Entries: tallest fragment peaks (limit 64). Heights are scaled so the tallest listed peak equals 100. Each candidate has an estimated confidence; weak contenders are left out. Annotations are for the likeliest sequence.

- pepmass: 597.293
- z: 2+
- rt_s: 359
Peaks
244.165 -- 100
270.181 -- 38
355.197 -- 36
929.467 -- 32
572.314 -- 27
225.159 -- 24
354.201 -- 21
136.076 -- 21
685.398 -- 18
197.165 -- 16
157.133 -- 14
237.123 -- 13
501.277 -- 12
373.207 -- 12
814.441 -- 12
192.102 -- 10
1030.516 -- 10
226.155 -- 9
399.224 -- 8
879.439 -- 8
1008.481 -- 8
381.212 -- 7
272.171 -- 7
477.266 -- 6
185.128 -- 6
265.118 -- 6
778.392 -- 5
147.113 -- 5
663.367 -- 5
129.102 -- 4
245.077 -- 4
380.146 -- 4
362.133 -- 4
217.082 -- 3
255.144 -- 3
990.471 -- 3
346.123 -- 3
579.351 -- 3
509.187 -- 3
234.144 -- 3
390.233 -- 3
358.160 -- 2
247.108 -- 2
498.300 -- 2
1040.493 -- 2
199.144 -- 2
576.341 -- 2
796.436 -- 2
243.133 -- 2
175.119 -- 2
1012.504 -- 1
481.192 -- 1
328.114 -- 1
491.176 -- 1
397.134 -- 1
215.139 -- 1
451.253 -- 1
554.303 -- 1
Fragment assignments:
y1 +R	175.119
y2 +P	272.171
y4 +TQ	501.277
y5 +A	572.314
y6 +L	685.398
y7 +E	814.441
y8 +D	929.467
y9 +T	1030.516
b2 +YT	265.118
b3 +D	380.146
b4 +E	509.187
y2-NH3	255.144
y5-H2O	554.303
y7-H2O	796.436
y9-H2O	1012.504
b2-H2O	247.108
b3-H2O	362.133
b4-H2O	491.176
a2	237.123
a4	481.192
int. TDE-H2O	328.114
int. TDE	346.123
int. DEL	358.160
immonium Y	136.076
Match: YTDELATQPR
Posterior probability: 99%
Could also be: none close
Molecular formula: C51H80N14O19; Matched intensity: 33%; Backbone bonds with an ion: 8 of 9; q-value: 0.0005; Measured neutral mass: 1192.571 Da

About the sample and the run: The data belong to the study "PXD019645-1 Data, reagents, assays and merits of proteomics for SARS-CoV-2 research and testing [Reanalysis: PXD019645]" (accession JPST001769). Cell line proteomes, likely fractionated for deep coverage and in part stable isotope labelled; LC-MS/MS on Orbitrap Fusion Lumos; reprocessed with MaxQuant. Proteins were digested with trypsin. Instrument of acquisition: Orbitrap Fusion Lumos.